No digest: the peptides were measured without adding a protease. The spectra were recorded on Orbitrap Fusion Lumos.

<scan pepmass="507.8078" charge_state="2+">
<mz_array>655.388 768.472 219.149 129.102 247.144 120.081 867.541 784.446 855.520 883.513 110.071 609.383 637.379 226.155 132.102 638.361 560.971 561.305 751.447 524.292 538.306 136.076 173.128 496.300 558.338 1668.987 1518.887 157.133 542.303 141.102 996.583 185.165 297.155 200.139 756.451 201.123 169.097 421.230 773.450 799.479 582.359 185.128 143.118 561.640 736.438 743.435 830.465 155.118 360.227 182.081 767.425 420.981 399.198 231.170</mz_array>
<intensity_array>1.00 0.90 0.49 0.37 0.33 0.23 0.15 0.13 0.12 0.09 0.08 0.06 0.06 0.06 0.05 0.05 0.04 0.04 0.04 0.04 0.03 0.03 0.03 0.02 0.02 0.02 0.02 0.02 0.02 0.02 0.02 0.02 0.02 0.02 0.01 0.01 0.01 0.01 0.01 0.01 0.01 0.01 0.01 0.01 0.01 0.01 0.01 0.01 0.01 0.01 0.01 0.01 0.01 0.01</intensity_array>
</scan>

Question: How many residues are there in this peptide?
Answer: Number of residues: 9.

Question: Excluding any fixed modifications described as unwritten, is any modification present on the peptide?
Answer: None.

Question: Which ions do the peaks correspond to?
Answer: Imm-F 120.08, y1 132.10, a2 219.15, y2 231.17, b2 247.14, b3 360.23, int PRGNV 524.29, y5 558.34, y6-NH3 638.36, y6 655.39, y7-NH3 751.45, a7 756.45, b7-NH3 767.43, y7 768.47, b7 784.45, a8 855.52, y8 867.54, b8 883.51

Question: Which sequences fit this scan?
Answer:
  FVIPRGNVL (confident, 99%)

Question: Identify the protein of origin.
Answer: Nicotinamide phosphoribosyltransferase (NAMPT, P43490, Homo sapiens), residues 123 to 131.

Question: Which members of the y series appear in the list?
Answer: y1, y2, y5, y6, y7 and y8.